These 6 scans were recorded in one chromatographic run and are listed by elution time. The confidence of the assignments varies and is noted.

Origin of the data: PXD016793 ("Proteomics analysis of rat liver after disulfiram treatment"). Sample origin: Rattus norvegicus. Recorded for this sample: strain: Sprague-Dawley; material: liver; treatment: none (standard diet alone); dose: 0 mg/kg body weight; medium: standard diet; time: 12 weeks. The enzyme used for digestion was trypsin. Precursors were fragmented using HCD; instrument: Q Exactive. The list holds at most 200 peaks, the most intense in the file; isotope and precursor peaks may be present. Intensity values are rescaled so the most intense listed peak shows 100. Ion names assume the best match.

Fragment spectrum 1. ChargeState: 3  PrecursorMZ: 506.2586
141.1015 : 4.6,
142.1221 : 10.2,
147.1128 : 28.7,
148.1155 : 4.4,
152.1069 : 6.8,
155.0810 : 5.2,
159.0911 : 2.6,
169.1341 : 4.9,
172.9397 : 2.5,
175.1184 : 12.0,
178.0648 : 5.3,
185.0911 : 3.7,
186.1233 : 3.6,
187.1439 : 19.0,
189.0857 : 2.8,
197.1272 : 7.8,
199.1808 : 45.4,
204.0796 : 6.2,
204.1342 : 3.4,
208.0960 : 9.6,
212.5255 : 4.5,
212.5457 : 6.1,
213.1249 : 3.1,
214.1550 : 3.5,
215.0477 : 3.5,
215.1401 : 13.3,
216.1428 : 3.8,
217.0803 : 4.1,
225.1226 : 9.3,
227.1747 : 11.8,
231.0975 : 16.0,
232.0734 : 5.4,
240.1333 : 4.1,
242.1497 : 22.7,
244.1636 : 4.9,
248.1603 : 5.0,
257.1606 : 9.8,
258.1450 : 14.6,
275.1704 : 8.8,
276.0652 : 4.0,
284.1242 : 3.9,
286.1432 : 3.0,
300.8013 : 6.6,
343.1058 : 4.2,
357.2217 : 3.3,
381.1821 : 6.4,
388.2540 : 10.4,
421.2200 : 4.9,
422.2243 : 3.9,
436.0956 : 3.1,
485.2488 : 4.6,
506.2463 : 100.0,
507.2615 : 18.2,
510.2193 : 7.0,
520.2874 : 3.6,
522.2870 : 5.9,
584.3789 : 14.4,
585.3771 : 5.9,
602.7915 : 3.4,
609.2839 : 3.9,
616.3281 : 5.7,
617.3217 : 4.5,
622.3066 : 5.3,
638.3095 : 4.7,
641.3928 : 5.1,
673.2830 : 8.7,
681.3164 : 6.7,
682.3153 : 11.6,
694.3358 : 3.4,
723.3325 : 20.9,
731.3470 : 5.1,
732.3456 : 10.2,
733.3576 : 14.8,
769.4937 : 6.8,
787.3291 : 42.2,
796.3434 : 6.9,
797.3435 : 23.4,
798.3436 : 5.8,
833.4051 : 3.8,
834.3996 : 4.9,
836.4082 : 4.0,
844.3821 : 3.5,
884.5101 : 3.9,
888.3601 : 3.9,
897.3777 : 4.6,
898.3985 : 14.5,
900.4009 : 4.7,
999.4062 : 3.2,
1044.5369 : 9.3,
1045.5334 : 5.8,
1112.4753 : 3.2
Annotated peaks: 147.1128 y1 +K, 275.1704 y2 +Q, 388.2540 y3 +L, 244.1636 y4++ +V, 584.3789 y5 +P, 769.4937 y6 +K(cam), 884.5101 y7 +D, 1044.5369 y8 +C(cam), 602.7915 y9++ +C(cam), 638.3095 y10++ +A, 242.1497 b2 +LQ, 257.1606 y2-H2O, 258.1450 y2-NH3, 225.1226 b2-NH3, 1112.4753 b9-NH3, 214.1550 a2, 436.0956 internal C(cam)C(cam)D, 148.1155 y1 M+1, 585.3771 y5 M+1, 1045.5334 y8 M+1
Rank 1: LQAC(cam)C(cam)DK(cam)PVLQK (confidence 75%)

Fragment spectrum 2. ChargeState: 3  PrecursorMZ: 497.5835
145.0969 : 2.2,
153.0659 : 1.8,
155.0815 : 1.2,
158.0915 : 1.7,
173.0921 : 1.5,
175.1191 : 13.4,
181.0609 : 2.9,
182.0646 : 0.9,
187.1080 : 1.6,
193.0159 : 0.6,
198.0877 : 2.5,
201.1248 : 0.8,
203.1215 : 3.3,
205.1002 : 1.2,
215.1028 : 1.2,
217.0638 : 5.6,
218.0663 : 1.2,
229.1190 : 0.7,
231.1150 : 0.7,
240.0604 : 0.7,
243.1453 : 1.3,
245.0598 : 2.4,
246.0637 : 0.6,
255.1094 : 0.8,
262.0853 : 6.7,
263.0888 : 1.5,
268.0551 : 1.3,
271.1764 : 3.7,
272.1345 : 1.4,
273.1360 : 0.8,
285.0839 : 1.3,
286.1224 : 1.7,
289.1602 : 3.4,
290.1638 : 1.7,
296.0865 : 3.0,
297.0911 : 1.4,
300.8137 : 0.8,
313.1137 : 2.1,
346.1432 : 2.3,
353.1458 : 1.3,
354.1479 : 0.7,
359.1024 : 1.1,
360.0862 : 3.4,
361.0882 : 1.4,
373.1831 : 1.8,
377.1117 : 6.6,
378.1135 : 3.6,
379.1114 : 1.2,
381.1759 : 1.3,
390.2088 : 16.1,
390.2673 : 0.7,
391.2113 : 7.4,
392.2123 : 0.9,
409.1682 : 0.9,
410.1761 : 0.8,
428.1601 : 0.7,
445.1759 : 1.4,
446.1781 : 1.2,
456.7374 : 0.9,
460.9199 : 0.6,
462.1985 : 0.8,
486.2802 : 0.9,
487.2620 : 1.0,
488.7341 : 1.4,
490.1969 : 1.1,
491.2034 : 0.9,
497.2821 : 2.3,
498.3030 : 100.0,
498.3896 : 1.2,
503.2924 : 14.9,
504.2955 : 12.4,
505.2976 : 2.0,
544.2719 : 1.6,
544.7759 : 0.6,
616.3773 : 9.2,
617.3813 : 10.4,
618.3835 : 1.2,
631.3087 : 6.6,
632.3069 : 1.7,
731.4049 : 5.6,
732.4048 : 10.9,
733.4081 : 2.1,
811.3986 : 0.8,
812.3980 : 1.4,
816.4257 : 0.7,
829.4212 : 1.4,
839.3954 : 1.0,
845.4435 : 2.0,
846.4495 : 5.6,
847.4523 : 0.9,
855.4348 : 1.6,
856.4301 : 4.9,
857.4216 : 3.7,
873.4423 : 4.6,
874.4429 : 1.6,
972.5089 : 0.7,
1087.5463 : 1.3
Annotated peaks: 175.1191 y1 +R, 631.3087 y5, 816.4257 y7 +GK, 873.4423 y8 +G, 972.5089 y9 +V, 1087.5463 y10 +D, 544.2719 y10++, 173.0921 b2 +AT, 158.0915 y1-NH3, 855.4348 y8-H2O, 155.0815 b2-H2O, 286.1224 b3-H2O, 145.0969 a2, 243.1453 internal GGK, 346.1432 internal MVD, 544.7759 y10++ M+1, 632.3069 y5 M+1, 874.4429 y8 M+1
Rank 1: ATMVDVGGKPETER as its M+1 isotope (confidence 99%)
Calculated monoisotopic mass: 1488.7242 Da; Share of listed intensity explained: 13%; Bonds covered: 7 of 13

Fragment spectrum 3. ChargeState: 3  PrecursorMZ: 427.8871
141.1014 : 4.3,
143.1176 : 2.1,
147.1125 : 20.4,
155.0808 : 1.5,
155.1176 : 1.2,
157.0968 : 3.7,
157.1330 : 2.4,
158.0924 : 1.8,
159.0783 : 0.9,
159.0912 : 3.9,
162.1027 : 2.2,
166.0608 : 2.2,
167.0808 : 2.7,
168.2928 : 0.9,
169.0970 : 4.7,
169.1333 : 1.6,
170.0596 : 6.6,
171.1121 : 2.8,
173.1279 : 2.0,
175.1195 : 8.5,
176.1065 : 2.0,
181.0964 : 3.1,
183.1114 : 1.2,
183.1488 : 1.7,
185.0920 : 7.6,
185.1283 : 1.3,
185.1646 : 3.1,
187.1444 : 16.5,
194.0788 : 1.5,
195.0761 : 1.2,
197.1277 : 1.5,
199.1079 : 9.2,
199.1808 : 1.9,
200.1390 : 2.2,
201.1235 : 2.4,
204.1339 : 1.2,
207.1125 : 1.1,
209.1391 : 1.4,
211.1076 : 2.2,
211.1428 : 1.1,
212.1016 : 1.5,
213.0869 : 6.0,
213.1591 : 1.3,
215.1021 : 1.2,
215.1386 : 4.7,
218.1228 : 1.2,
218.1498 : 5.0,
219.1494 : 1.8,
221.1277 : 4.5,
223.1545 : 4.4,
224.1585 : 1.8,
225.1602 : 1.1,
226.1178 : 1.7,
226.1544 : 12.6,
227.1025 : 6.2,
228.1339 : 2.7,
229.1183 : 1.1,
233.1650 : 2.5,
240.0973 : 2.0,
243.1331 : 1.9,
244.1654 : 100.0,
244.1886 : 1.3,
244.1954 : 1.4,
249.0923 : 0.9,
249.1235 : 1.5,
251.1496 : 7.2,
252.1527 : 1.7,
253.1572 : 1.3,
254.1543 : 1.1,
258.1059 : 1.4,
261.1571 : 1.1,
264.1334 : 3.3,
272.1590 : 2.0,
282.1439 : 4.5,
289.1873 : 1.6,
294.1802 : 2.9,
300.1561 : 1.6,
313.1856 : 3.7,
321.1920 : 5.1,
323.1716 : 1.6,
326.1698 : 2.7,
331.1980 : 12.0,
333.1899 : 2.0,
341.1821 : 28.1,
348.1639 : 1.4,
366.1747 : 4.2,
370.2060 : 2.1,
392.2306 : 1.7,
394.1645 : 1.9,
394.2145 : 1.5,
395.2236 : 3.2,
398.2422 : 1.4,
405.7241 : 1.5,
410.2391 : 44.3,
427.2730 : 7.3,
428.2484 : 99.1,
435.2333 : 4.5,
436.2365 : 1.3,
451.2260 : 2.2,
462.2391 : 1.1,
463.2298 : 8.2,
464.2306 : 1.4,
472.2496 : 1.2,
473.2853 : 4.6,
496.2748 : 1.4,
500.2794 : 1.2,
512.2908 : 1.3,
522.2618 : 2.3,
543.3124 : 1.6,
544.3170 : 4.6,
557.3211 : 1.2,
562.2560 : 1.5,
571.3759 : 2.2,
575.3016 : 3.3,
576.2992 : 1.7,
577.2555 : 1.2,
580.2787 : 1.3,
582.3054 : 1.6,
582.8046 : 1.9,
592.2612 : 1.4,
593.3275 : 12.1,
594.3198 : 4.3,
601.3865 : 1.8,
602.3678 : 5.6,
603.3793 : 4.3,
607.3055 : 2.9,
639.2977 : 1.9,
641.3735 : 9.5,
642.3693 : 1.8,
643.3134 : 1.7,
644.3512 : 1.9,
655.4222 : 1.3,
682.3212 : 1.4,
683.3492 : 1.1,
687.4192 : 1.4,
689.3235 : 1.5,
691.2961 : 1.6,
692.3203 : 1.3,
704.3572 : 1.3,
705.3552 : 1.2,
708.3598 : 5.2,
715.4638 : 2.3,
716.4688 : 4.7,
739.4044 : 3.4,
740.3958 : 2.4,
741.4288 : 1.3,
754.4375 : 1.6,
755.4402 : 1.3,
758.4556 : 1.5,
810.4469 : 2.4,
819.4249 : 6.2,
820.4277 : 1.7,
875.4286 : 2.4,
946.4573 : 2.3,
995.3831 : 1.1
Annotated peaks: 147.1125 y1 +K, 294.1802 y2 +F, 395.2236 y3 +T, 496.2748 y4 +T, 593.3275 y5 +P, 819.4249 y7 +PE, 213.0869 b2 +PD, 326.1698 b3 +I, 463.2298 b4 +H, 689.3235 b6 +PE, 704.3572 y6-H2O, 195.0761 b2-H2O, 185.0920 a2, 435.2333 a4, 436.2365 a4 M+1, 464.2306 b4 M+1, 705.3552 y6-H2O M+1, 820.4277 y7 M+1
Rank 1: PDIHPEPTTFK (confidence 80%)

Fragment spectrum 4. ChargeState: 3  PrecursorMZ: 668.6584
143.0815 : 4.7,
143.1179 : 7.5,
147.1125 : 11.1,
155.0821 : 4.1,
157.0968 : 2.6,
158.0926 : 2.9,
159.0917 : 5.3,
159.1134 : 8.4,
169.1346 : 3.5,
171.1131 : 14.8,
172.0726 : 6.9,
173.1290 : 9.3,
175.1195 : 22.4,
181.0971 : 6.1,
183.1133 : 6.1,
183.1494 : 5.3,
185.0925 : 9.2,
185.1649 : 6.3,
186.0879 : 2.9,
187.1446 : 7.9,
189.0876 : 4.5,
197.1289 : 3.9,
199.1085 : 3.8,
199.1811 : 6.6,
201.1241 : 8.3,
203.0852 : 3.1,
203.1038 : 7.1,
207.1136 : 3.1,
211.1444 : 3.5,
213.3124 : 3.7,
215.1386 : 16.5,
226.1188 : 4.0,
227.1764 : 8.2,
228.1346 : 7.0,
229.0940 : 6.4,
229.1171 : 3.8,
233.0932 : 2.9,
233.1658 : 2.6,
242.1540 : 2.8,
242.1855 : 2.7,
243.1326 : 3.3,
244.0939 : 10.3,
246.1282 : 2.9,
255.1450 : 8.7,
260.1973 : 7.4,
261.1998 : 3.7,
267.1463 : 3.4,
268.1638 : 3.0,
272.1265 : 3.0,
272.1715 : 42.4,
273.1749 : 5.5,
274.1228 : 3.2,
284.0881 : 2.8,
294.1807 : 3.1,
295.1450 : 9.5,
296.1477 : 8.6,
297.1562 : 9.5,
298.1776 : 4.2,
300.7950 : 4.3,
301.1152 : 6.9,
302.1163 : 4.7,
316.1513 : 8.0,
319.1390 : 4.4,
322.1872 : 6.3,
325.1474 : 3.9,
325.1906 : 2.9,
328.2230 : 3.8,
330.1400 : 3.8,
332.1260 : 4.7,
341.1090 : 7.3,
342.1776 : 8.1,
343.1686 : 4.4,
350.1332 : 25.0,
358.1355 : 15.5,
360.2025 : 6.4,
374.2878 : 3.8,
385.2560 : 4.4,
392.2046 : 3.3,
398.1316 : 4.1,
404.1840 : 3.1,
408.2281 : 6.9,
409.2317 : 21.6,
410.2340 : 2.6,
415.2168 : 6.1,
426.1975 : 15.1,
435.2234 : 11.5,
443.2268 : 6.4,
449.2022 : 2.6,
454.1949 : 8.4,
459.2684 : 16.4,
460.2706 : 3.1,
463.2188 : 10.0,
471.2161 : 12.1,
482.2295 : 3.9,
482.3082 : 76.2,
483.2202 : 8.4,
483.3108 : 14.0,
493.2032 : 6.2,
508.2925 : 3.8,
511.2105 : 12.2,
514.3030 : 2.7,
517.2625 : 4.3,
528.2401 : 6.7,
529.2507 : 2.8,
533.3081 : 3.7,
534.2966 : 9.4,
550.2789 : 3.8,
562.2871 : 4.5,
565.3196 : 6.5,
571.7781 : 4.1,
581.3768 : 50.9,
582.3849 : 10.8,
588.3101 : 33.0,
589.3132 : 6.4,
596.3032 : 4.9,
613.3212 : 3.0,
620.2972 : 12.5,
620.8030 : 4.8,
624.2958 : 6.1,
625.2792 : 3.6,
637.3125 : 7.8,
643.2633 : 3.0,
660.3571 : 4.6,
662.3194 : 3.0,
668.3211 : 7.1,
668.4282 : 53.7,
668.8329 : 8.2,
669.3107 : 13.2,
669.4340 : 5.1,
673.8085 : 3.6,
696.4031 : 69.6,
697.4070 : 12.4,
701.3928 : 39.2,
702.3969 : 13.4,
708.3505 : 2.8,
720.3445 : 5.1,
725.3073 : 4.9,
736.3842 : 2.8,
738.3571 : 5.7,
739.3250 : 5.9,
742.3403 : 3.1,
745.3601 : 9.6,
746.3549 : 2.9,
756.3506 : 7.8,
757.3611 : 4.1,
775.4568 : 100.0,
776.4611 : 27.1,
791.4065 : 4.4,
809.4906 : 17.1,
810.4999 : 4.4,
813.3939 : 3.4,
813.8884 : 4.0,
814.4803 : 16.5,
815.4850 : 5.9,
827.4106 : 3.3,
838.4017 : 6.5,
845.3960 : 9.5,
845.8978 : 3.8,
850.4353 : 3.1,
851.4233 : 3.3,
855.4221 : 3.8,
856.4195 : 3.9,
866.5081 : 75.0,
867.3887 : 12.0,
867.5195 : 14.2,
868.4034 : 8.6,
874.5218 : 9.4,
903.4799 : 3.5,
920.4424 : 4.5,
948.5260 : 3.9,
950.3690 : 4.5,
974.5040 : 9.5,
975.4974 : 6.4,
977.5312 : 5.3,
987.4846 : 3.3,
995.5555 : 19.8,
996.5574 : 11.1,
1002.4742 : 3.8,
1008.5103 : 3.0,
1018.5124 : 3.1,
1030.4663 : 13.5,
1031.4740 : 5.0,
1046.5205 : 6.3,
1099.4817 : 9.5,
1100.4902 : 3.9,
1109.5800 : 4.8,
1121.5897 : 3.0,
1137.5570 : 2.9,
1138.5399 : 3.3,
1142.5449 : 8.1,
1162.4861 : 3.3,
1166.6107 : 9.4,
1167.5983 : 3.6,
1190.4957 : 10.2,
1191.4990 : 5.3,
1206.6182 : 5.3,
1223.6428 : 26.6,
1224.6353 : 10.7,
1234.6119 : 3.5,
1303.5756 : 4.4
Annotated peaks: 175.1195 y1 +R, 360.2025 y3 +NA, 459.2684 y4 +V, 588.3101 y5 +E, 701.3928 y6 +I, 814.4803 y7 +I, 974.5040 y8 +C(cam), 1137.5570 y9 +Y, 322.1872 b3 +ALH, 738.3571 b7, 867.3887 b8 +E, 1030.4663 b9 +Y, 1190.4957 b10 +C(cam), 1303.5756 b11 +I, 158.0926 y1-NH3, 343.1686 y3-NH3, 720.3445 b7-H2O, 813.8884 b14-H2O++, 1002.4742 a9, 460.2706 y4 M+1, 589.3132 y5 M+1, 702.3969 y6 M+1, 815.4850 y7 M+1, 1031.4740 b9 M+1, 1191.4990 b10 M+1
Rank 1: ALHPTSMEYC(cam)IIEVNAR (confidence 99%)
Calculated monoisotopic mass: 2002.9605 Da; Share of listed intensity explained: 14%; Bonds covered: 10 of 16

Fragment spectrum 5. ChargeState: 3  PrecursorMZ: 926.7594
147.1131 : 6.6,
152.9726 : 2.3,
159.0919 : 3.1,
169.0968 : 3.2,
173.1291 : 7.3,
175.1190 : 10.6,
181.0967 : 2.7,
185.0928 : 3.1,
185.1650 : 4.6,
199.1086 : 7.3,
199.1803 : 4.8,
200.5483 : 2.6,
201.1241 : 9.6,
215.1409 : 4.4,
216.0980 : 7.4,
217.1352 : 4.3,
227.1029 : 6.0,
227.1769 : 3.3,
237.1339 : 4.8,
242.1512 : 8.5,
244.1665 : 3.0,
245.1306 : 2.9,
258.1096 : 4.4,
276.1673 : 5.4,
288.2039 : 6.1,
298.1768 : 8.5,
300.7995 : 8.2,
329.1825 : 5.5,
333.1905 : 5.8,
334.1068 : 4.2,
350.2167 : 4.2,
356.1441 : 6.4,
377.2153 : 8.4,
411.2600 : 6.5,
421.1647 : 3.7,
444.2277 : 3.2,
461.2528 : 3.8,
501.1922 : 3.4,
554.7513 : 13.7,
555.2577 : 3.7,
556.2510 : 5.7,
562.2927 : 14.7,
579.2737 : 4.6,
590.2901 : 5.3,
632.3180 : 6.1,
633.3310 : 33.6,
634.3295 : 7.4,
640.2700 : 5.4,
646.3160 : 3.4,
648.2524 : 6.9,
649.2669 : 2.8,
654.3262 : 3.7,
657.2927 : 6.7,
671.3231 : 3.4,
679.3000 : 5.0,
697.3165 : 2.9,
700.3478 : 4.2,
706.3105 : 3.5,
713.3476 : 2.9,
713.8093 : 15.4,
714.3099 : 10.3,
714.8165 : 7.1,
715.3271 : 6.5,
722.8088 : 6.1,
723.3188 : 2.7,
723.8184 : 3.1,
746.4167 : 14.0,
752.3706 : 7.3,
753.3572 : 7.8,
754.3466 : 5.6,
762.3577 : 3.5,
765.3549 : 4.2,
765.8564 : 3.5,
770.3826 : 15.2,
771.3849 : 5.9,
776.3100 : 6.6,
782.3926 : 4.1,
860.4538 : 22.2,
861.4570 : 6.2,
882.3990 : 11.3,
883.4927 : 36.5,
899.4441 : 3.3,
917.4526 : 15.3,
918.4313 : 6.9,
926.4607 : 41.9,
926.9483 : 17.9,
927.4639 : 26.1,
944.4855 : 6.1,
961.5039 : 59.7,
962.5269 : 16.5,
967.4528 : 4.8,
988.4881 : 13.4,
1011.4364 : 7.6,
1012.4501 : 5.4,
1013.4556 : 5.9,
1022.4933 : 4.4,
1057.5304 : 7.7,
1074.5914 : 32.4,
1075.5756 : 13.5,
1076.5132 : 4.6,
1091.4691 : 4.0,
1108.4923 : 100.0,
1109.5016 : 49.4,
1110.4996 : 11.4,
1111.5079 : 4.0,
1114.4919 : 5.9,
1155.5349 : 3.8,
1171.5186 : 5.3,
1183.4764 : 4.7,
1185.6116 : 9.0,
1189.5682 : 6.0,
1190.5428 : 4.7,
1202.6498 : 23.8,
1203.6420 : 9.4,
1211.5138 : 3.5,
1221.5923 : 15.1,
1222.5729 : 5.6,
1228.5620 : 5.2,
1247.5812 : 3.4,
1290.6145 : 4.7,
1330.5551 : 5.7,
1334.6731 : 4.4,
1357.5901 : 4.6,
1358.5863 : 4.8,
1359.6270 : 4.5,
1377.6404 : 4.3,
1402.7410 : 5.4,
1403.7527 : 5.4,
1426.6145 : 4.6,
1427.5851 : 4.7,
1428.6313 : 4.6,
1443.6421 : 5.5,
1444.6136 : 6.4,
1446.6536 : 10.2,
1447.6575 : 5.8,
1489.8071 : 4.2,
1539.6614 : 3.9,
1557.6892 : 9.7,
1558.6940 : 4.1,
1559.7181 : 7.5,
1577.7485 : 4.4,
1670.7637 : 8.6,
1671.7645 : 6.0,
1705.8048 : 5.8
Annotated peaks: 147.1131 y1 +K, 333.1905 y2 +W, 461.2528 y3 +Q, 590.2901 y4 +E, 753.3572 y5 +Y, 882.3990 y6 +E, 1011.4364 y7 +E, 1108.4923 y8 +P, 554.7513 y8++, 1221.5923 y9 +L, 1334.6731 y10 +L, 245.1306 b2 +FP, 782.3926 b6, 1013.4556 b8 +C(cam)A, 1114.4919 b9 +T, 1171.5186 b10 +G, 1228.5620 b11 +G, 1357.5901 b12 +E, 679.3000 b12++, 1444.6136 b13 +S, 722.8088 b13++, 1557.6892 b14 +L, 1670.7637 b15 +L, 444.2277 y3-NH3, 1091.4691 y8-NH3, 1426.6145 b13-H2O, 713.8093 b13-H2O++, 1539.6614 b14-H2O, 217.1352 a2, 216.0980 internal TGG, 356.1441 internal PEE, 411.2600 internal SLLP, 648.2524 internal PEEYE, 776.3100 internal PEEYEQ, 159.0919 Imm-W, 555.2577 y8++ M+1, 714.3099 b13-H2O++ M+1, 714.8165 b13-H2O++ M+2, 1109.5016 y8 M+1, 1110.4996 y8 M+2, 1111.5079 y8 M+3, 1358.5863 b12 M+1, 1558.6940 b14 M+1, 1671.7645 b15 M+1
Rank 1: FPTLEH(cam)C(cam)ATGGESLLPEEYEQWK (confidence 60%); alternatively (cam)-FPTLEHC(cam)ATGGESLLPEEYEQWK (confidence 10%); alternatively FPTLE(cam)HC(cam)ATGGESLLPEEYEQWK (confidence 5%)
These differ only in where the modification sits.

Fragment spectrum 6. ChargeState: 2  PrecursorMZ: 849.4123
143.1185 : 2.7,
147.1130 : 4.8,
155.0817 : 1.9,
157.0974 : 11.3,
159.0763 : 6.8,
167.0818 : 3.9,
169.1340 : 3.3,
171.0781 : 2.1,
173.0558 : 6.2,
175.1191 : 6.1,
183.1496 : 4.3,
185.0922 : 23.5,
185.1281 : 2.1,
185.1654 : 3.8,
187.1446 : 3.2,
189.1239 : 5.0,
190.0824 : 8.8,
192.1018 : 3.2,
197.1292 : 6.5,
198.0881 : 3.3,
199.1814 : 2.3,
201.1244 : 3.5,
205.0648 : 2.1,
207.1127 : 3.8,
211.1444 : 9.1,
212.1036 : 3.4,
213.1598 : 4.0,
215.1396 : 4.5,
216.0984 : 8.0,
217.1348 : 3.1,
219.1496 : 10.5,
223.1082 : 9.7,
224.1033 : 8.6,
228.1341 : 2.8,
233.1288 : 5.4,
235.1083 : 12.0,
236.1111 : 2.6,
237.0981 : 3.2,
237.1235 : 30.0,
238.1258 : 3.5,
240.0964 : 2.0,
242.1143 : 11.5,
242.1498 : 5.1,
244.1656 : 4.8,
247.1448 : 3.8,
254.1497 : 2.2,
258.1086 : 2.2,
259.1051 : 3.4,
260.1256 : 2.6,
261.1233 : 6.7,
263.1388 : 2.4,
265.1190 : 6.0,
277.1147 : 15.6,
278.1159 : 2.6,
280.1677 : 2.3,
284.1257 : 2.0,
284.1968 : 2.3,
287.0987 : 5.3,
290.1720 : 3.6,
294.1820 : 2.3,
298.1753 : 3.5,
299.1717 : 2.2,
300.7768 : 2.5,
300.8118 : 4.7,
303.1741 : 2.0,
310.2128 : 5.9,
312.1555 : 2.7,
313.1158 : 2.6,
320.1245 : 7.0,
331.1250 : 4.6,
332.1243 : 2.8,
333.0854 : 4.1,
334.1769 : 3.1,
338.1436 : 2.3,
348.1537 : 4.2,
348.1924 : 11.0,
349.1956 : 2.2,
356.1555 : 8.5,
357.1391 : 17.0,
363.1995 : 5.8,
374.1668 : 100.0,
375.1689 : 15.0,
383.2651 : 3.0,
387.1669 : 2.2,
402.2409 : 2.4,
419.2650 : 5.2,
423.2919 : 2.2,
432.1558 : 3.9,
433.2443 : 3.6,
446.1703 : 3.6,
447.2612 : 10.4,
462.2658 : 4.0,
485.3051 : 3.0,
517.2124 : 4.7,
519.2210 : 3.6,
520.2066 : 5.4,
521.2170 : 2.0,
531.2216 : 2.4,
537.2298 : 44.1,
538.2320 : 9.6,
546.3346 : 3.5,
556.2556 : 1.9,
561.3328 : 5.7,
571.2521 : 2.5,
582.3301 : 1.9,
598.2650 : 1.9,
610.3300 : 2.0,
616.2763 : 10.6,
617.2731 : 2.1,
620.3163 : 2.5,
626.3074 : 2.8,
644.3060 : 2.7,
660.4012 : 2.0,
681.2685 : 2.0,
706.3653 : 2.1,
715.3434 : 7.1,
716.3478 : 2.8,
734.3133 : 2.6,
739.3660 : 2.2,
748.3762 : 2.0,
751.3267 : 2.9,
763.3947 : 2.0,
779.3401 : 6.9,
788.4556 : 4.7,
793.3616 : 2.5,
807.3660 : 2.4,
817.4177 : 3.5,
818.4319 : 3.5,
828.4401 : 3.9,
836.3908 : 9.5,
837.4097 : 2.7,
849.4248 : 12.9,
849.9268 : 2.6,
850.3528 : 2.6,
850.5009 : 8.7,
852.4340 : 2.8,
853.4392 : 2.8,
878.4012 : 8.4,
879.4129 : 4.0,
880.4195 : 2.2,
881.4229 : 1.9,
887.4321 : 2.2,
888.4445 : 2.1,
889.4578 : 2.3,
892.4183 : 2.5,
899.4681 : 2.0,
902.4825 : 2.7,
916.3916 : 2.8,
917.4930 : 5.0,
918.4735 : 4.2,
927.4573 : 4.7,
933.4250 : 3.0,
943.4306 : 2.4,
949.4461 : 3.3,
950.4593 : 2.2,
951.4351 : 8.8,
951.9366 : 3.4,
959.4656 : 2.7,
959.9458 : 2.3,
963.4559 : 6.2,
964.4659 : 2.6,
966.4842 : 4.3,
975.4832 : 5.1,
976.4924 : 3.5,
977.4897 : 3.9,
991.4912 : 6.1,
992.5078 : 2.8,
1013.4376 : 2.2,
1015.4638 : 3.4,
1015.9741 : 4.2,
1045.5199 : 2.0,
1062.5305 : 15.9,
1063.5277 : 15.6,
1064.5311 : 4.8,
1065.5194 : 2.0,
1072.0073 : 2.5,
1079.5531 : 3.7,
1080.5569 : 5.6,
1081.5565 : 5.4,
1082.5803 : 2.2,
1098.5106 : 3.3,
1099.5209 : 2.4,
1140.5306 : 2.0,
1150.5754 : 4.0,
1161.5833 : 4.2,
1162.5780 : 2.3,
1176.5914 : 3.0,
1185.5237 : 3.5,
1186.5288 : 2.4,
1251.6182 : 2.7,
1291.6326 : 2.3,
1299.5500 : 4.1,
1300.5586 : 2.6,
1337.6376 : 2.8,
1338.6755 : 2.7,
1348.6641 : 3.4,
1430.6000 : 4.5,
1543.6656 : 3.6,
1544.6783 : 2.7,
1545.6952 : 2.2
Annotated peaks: 190.0824 y2 +GN, 277.1147 y3 +S, 374.1668 y4 +P, 537.2298 y5 +Y, 235.1083 b2 +YA, 348.1924 b3 +L, 447.2612 b4 +V, 546.3346 b5 +V, 706.3653 b6 +C(cam), 878.4012 b8 +GD, 991.4912 b9 +I, 1062.5305 b10 +A, 173.0558 y2-NH3, 259.1051 y3-H2O, 356.1555 y4-H2O, 357.1391 y4-NH3, 519.2210 y5-H2O, 520.2066 y5-NH3, 207.1127 a2, 419.2650 a4, 224.1033 internal PSG-H2O, 242.1143 internal PSG, 284.1968 internal ALV, 333.0854 internal C(cam)GD, 334.1769 internal AVY, 348.1537 internal YPS, 383.2651 internal ALVV, 432.1558 internal VC(cam)GD, 446.1703 internal C(cam)GDI, 236.1111 b2 M+1, 278.1159 y3 M+1, 349.1956 b3 M+1, 375.1689 y4 M+1, 538.2320 y5 M+1, 1063.5277 b10 M+1, 1064.5311 b10 M+2
Rank 1: YALVVC(cam)GDIAVYPSGN (confidence 99%)
Calculated monoisotopic mass: 1696.8131 Da; Share of listed intensity explained: 37%; Bonds covered: 12 of 15